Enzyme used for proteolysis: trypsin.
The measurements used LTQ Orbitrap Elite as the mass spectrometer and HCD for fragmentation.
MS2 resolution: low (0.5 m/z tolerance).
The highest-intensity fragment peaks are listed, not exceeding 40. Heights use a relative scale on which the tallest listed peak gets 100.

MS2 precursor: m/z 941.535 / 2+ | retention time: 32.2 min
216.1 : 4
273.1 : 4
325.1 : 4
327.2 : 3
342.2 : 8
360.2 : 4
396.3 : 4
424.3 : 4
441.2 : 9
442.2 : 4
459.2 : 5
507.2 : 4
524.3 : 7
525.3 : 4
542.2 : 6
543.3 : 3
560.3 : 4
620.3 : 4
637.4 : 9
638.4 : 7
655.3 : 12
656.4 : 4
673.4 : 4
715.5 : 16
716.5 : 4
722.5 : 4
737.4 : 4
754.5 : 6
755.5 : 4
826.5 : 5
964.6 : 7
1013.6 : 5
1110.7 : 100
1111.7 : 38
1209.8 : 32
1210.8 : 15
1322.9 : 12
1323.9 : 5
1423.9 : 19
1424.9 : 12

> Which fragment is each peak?
715.5,y6+
1013.6,y9+ +GIQ
1110.7,y10+ +P
1209.8,y11+ +V
1322.9,y12+ +I
1423.9,y13+ +T
216.1,b2+ +TN
273.1,b3+ +G
360.2,b4+ +S
459.2,b5+ +V
560.3,b6+ +T
673.4,b7+ +I
826.5,y7-NH3+
342.2,b4-H2O+
441.2,b5-H2O+
542.2,b6-H2O+
655.3,b7-H2O+
754.5,b8-H2O+
716.5,y6+ isotope
1111.7,y10+ isotope
1210.8,y11+ isotope
1323.9,y12+ isotope
1424.9,y13+ isotope

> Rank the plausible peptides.
TNGSVTIVPGIQPTKELK
Confidence: 0.99
Other contenders: nothing close

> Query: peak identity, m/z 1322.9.
m/z: 1322.9 | Ion: y12+ | Description: the last 12 residues (IVPGIQPTKELK), charge 1+